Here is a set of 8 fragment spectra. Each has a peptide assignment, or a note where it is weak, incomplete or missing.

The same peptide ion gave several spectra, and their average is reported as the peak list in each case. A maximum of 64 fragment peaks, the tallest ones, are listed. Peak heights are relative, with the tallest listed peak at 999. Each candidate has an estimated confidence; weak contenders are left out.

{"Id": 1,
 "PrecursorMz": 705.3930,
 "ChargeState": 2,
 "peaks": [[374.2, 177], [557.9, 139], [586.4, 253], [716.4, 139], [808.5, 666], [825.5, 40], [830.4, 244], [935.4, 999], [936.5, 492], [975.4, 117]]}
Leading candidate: FLLTQINYELR
Confidence in the match: 90%
Other candidates: none in contention
Bonds covered: 4 of 10
Peak identities: {"935.4": "y7", "936.5": "y7 M+1", "586.4": "b5-NH3", "830.4": "b7", "374.2": "b3", "716.4": "b6", "975.4": "b8-H2O"}

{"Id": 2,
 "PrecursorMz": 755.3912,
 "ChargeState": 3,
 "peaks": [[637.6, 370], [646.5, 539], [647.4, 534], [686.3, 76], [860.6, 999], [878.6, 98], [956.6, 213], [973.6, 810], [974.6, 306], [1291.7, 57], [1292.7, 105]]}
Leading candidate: MDKQNELLFTAINVNDAVTK
Confidence in the match: 60%
Other candidates: none in contention
Peak identities: {"860.6": "y8", "973.6": "y9", "646.5": "b11++", "974.6": "y9 M+1", "956.6": "y9-NH3", "1292.7": "y12", "1291.7": "b11"}

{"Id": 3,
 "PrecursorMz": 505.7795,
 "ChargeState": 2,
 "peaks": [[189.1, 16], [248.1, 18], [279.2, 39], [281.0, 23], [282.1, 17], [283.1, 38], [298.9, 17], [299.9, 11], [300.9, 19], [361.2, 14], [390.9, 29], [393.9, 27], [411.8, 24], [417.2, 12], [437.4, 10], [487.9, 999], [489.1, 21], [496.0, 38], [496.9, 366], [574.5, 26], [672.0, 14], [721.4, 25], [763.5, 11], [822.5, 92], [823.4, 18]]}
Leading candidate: STTFNVLTK
Confidence in the match: 99%
Other candidates: none in contention
Bonds covered: 3 of 8
Peak identities: {"496.9": "parent-H2O++", "822.5": "y7", "574.5": "y5", "721.4": "y6", "411.8": "y7++", "823.4": "y7 M+1"}

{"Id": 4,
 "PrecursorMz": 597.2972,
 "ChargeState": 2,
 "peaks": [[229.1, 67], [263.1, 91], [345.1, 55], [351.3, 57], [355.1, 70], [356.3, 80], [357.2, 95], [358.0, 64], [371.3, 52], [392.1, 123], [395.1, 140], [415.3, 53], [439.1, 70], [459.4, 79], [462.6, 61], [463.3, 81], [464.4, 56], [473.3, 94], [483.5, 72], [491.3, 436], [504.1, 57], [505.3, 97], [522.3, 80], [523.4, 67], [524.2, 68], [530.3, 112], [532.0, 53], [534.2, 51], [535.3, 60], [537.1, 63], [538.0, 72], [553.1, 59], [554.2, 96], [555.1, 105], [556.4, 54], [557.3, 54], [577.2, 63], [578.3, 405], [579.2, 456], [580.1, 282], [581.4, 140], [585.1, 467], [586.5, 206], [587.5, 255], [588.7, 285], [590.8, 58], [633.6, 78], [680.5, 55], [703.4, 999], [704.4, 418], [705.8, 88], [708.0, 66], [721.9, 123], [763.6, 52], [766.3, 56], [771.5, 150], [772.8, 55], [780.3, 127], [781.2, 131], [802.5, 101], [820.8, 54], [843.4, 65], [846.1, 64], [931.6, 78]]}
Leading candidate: FDEVPSMLQK
Confidence in the match: 98%
Other candidates: none in contention
Bonds covered: 3 of 9
Source protein: Cytoadherence-linked asexual protein 3.1 (CLAG3.1, O77310)
Peak identities: {"703.4": "y6", "491.3": "b4", "704.4": "y6 M+1", "392.1": "b3", "802.5": "y7", "473.3": "b4-H2O", "263.1": "b2", "463.3": "a4", "931.6": "y8", "371.3": "y3-NH3"}

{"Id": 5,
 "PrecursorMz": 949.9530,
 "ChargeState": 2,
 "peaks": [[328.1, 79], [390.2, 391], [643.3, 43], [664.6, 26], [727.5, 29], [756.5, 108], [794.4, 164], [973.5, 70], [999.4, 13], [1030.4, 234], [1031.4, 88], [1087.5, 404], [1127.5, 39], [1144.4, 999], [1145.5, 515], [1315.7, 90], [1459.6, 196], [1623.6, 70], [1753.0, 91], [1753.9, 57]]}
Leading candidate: VLDIGSGLGGGC[Carbamidomethyl]M[Oxidation]YINEK
Confidence in the match: 90%
Other candidates: none in contention
Bonds covered: 8 of 17
Source protein: Phosphoethanolamine N-methyltransferase (PMT, Q8IDQ9)
Peak identities: {"1144.4": "y10", "1145.5": "y10 M+1", "1087.5": "y9", "390.2": "y3", "1030.4": "y8", "794.4": "b9-H2O", "1753.0": "b17", "1031.4": "y8 M+1", "328.1": "b3", "973.5": "y7", "1623.6": "b16", "1753.9": "b17 M+1", "1127.5": "y10-NH3", "727.5": "a8"}

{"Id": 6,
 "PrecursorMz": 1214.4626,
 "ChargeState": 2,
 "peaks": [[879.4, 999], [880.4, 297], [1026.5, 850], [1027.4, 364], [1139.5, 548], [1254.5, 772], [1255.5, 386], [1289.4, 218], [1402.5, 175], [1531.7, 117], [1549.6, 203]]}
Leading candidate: AAGGDDDDDNDIDLFGDDDDNTK
Confidence in the match: 60%
Other candidates: none in contention
Peak identities: {"879.4": "y8", "1026.5": "y9", "1254.5": "y11", "1139.5": "y10", "1255.5": "y11 M+1", "1027.4": "y9 M+1", "880.4": "y8 M+1", "1289.4": "b13", "1549.6": "b15", "1402.5": "b14", "1531.7": "b15-H2O"}

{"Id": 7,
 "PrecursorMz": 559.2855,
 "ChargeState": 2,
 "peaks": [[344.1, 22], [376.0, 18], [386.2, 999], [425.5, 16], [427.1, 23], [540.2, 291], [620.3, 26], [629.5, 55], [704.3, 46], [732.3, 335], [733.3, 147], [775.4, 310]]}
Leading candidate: VNEFEIPGGR
Confidence in the match: 60%
Other candidates: none in contention
Peak identities: {"386.2": "y4", "732.3": "b6", "775.4": "y7", "733.3": "b6 M+1", "704.3": "a6"}

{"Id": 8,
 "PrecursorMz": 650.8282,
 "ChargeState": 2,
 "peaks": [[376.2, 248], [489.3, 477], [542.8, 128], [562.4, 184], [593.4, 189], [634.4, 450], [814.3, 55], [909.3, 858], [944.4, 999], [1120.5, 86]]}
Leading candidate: ENLNNDLLNNK
Confidence in the match: 60%
Other candidates: none in contention
Peak identities: {"944.4": "y8", "909.3": "b8-NH3"}

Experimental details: Sample from Plasmodium falciparum. The experiment used CID for fragmentation. Fragment masses are of low resolution, good to about 0.5 m/z.